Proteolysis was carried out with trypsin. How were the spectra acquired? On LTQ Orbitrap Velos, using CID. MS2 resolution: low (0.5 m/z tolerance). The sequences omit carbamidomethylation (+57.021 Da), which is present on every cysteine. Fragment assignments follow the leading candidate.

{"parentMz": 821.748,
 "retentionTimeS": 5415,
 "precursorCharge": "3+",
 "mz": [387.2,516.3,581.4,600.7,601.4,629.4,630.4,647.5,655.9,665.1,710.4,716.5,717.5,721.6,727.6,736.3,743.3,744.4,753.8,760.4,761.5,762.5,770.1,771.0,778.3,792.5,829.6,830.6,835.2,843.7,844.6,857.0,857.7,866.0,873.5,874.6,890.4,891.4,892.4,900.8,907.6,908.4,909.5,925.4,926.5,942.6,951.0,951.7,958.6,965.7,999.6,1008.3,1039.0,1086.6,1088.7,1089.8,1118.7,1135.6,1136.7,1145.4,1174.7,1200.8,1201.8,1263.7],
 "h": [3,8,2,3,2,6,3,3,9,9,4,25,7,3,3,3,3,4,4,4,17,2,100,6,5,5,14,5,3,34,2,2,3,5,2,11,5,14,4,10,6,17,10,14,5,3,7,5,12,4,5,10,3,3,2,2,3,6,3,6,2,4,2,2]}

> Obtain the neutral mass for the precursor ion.
It comes to 2462.222 Da, via (m/z − 1.00728) × 3.

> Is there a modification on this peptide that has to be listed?
No modification to report.

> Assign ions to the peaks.
y3 +VLR (387.2); y4 +E (516.3); y5 +L (629.4); y6 +S (716.5); y7 +I (829.6); y8 +E (958.6); y9 +Q (1086.6); y10 +N (1200.8); y11++ +Q (665.1); y12++ +I (721.6); y13++ +P (770.1); y14++ +F (843.7); y15++ +N (900.8); y16++ +T (951.0); y17++ +N (1008.3); b7 (778.3); b8 +F (925.4); b10 +PI (1135.6); b11 +Q (1263.7); b15++ (874.6); b18++ +SLE (1039.0); y11-H2O++ (655.9); y15-H2O++ (891.4); b7-H2O (760.4); b8-NH3 (908.4); y5 isotope (630.4); y6 isotope (717.5); y7 isotope (830.6); b8-NH3 isotope (909.5); b8 isotope (926.5); b10 isotope (1136.7); y10 isotope (1201.8)

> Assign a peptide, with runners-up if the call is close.
GNNYNTNFPIQNQEISLEVLR
Reliability: 0.99

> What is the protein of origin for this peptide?
Asparagine--tRNA ligase (asnS, Q600N9, Mesomycoplasma hyopneumoniae), residues 99 to 119.

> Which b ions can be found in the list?
b7, b8, b10, b11, b15 and b18.

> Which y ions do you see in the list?
y3, y4, y5, y6, y7, y8, y9, y10, y11, y12, y13, y14, y15, y16 and y17.